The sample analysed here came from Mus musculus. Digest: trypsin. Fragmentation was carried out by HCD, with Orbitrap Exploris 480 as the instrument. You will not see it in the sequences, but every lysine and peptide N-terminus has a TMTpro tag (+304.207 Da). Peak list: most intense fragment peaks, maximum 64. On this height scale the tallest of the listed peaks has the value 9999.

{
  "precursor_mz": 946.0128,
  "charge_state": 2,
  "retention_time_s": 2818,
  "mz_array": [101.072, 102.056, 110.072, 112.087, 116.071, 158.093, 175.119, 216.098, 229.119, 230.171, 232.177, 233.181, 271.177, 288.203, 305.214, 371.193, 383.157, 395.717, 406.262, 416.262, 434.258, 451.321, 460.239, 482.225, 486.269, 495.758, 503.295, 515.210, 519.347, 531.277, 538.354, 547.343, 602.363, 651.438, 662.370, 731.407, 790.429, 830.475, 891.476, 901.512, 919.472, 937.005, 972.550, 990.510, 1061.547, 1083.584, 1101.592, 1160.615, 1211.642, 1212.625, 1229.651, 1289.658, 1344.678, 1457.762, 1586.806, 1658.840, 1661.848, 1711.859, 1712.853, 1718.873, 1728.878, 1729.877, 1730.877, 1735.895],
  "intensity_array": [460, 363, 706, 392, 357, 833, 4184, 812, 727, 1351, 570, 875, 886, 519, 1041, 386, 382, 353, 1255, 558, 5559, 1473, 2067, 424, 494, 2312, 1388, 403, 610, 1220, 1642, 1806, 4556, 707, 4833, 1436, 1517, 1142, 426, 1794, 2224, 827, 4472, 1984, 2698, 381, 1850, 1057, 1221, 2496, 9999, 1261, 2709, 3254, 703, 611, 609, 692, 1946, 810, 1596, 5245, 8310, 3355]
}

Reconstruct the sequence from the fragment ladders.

Charge 2+ and m/z 946.0128 put the neutral mass of the precursor at 1890.011 Da.

y ladder, read from the C-terminal end, beginning with water plus a proton (19.018):
y1 175.119: +156.101 = R
y2 288.203: +113.084 = L/I
y3 416.262: +128.059 = Q
y4 503.295: +87.033 = S
y5 602.363: +99.068 = V
y6 731.407: +129.044 = E
y7 830.475: +99.068 = V
y8 901.512: +71.037 = A
y9 972.550: +71.038 = A
y10 1101.592: +129.042 = E
y11 1229.651: +128.059 = Q
y12 1344.678: +115.027 = D
y13 1457.762: +113.084 = L/I
From the end of the y ladder to the whole peptide (MH+): 433.26 = E with the terminal +304.21

From a start of one proton (1.007), the b ions read from the N-terminal end:
b1 434.258: +433.251 = E with the terminal +304.21
b2 547.343: +113.085 = L/I
b3 662.370: +115.027 = D
b4 790.429: +128.059 = Q
b5 919.472: +129.043 = E
b6 990.510: +71.038 = A
b7 1061.547: +71.037 = A
b8 1160.615: +99.068 = V
b9 1289.658: +129.043 = E

EIDQEAAVEVSQLR is the matched peptide, and its calculated mass is 1890.002 Da. The steps do not tell L from I, so the letters chosen there are not shown by the ladders.

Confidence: 99%
Fragment ions: {"101.072": "imm Q", "102.056": "imm E", "112.087": "imm R-NH3", "158.093": "y1-NH3", "175.119": "y1", "216.098": "internal SQ", "229.119": "internal ID", "271.177": "y2-NH3", "288.203": "y2", "305.214": "intact tag", "371.193": "internal EAAV", "406.262": "a1", "416.262": "y3", "434.258": "b1", "486.269": "y4-NH3", "503.295": "y4", "519.347": "a2", "547.343": "b2", "602.363": "y5", "662.370": "b3", "731.407": "y6", "790.429": "b4", "830.475": "y7", "891.476": "a5", "901.512": "y8", "919.472": "b5", "937.005": "prec-H2O++", "972.550": "y9", "990.510": "b6", "1061.547": "b7", "1083.584": "y10-H2O", "1101.592": "y10", "1160.615": "b8", "1211.642": "y11-H2O", "1212.625": "y11-NH3", "1229.651": "y11", "1289.658": "b9", "1344.678": "y12", "1457.762": "y13"}